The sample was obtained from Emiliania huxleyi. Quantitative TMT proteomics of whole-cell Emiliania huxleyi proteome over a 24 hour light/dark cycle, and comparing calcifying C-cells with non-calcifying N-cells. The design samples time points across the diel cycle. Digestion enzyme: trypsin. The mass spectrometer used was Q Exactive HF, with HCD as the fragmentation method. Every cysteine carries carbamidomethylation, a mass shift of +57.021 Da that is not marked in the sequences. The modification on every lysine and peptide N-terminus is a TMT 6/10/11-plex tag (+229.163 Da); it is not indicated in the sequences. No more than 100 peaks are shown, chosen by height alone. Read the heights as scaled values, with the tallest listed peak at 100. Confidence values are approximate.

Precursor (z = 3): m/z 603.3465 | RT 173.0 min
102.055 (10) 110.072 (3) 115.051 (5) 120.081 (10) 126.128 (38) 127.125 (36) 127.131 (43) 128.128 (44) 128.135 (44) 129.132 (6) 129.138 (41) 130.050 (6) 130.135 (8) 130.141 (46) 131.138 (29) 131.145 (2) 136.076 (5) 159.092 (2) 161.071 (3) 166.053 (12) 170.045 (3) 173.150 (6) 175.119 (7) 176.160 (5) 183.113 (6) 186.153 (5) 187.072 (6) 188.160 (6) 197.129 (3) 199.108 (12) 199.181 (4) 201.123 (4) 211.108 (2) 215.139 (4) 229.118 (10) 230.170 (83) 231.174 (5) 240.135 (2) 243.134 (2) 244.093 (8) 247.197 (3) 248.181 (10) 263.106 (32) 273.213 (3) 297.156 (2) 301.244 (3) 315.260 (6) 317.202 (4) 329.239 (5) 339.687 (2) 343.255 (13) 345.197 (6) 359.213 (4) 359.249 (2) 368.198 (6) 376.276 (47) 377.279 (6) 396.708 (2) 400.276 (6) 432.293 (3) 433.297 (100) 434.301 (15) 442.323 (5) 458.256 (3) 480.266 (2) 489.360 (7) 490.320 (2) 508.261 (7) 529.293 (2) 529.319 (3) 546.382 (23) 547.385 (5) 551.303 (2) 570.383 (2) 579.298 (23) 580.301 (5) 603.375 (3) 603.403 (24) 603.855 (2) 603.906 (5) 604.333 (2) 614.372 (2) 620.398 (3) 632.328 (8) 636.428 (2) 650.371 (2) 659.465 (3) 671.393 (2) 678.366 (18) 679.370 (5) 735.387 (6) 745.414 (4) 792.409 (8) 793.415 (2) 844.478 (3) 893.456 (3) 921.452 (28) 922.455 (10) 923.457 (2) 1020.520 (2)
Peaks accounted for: 376.28 is y(1), 433.30 is y(2), 546.38 is y(3), 659.47 is y(4), 345.20 is b(1), 508.26 is b(2), 579.30 is b(3), 678.37 is b(4), 735.39 is b(5), 792.41 is b(6), 921.45 is b(7), 1020.52 is b(8), 359.25 is y(1)-NH3, 317.20 is a(1), 480.27 is a(2), 551.30 is a(3), 650.37 is a(4), 893.46 is a(7), 115.05 is internal GG, 187.07 is internal GE, 201.12 is internal EV-CO, 211.11 is internal EV-H2O, 215.14 is internal EL-CO, 229.12 is internal EV, 243.13 is internal EL, 244.09 is internal GGE, 102.06 is imm. E, 136.08 is imm. Y, 230.17 is intact tag, 126.13 is reporter ion, 127.13 is reporter ion, 127.13 is reporter ion, 128.13 is reporter ion, 128.14 is reporter ion, 129.13 is reporter ion, 129.14 is reporter ion, 130.14 is reporter ion, 130.14 is reporter ion, 131.14 is reporter ion, 131.15 is reporter ion, 231.17 is intact tag iso1, 377.28 is y(1) iso1, 434.30 is y(2) iso1, 547.39 is y(3) iso1, 580.30 is b(3) iso1, 679.37 is b(4) iso1, 793.42 is b(6) iso1, 922.46 is b(7) iso1, 923.46 is b(7) iso2
Best match: DYAVGGEVELLGK
Assignment confidence: very high, 99%
Modifications: only the fixed ones | Elemental formula: C76[13C]8H136N16[15N]2O25 | Error: +2.4 ppm | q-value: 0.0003 | Stretches of unproven order: none